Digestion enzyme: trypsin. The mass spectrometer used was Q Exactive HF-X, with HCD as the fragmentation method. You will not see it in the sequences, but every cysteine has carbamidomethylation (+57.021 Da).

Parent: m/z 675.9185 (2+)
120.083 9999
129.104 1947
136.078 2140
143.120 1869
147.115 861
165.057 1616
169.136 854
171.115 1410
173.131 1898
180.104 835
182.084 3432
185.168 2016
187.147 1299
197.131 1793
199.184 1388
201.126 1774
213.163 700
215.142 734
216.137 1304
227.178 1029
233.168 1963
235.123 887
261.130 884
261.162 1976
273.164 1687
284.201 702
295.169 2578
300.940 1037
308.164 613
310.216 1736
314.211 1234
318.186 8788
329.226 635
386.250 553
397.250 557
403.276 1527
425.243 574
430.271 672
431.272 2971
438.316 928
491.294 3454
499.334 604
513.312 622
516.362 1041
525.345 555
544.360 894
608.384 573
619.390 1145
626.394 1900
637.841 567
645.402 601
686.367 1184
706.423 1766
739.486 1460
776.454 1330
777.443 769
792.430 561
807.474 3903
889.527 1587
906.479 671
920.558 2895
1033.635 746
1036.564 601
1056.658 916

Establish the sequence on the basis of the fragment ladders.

The neutral mass calculated from the precursor m/z 675.9185 and charge 2+ is 1349.822 Da.

Series: y; read from: C-terminus; start: water plus a proton (19.018):
y1 182.084: +163.066 = Y
y2 295.169: +113.085 = L/I
y4 491.294: +196.125 = a gap that may be P + V (this step gives no order)
y5 619.390: +128.096 = K
y6 706.423: +87.033 = S
y7 807.474: +101.051 = T
y8 920.558: +113.084 = L/I
y9 1033.635: +113.077 = L/I
Between the last y ion and the whole peptide (MH+): 317.19 = a gap, left open

Start at 1.007 (a proton) and follow the b series from the N-terminus:
b2 171.115: +170.108 = a gap that may be A + V, or G + L/I (this step gives no order)
b3 318.186: +147.071 = F
b4 431.272: +113.086 = L/I
b5 544.360: +113.088 = L/I
b6 645.402: +101.042 = T
b ion 1056.658: +411.256 = a gap, left open
Subtract the last b ion from the whole peptide (MH+, less water): 276.16 = a gap that may be L/I + Y (this step gives no order)

Combined: {170.108}FLLTSK{196.125}LY. These steps give only the mass of each gap. Each L may be isoleucine.

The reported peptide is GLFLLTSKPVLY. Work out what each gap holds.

170.108: GL, 170.106 by calculation
196.125: PV, 196.121 by calculation
Total: 1349.796 Da calculated, 1349.822 Da from the precursor.

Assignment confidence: secure, 99%
Fragment annotation: 182.084 [y1]; 295.169 [y2]; 491.294 [y4]; 619.390 [y5]; 706.423 [y6]; 807.474 [y7]; 920.558 [y8]; 1033.635 [y9]; 171.115 [b2]; 318.186 [b3]; 431.272 [b4]; 544.360 [b5]; 645.402 [b6]; 1056.658 [b10]; 143.120 [a2]; 403.276 [a4]; 516.362 [a5]; 169.136 [int PV-28]; 185.168 [int VL-28]; 187.147 [int LT-28]; 197.131 [int PV]; 199.184 [int LL-28]; 213.163 [int VL]; 215.142 [int LT]; 216.137 [int SK]; 227.178 [int LL]; 233.168 [int LF-28]; 261.162 [int LF]; 310.216 [int PVL]; 430.271 [int LTSK]; 438.316 [int KPVL]; 120.083 [imm F]; 136.078 [imm Y]